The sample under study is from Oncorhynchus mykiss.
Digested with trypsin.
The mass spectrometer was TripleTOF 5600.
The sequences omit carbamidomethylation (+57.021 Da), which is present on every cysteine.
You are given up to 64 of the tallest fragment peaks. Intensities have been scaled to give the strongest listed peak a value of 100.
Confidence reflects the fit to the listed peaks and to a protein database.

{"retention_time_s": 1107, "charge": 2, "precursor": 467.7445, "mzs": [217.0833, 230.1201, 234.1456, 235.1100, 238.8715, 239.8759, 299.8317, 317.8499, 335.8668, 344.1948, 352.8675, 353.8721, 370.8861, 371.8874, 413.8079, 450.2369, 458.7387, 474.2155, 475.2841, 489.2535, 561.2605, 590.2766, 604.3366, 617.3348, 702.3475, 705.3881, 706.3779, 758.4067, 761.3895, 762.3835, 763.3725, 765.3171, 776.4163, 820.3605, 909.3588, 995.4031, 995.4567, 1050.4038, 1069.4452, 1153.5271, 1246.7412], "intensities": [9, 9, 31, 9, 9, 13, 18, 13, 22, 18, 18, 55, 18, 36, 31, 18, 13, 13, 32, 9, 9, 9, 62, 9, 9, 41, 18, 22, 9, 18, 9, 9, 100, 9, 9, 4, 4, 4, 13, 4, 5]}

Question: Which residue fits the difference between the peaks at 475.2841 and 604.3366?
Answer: The spacing of 129.0525 matches glutamate (E), whose residue mass is 129.0426.

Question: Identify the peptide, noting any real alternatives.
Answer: SAATELQSK (99%)

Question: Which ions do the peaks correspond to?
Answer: 234.1456: y2 | 344.1948: y3-H2O | 458.7387: precursor-H2O^2+ | 475.2841: y4 | 604.3366: y5 | 705.3881: y6 | 758.4067: y7-H2O | 776.4163: y7

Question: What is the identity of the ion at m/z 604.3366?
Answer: That peak, m/z 604.3366, is y5: the last 5 residues (ELQSK), charge 1+.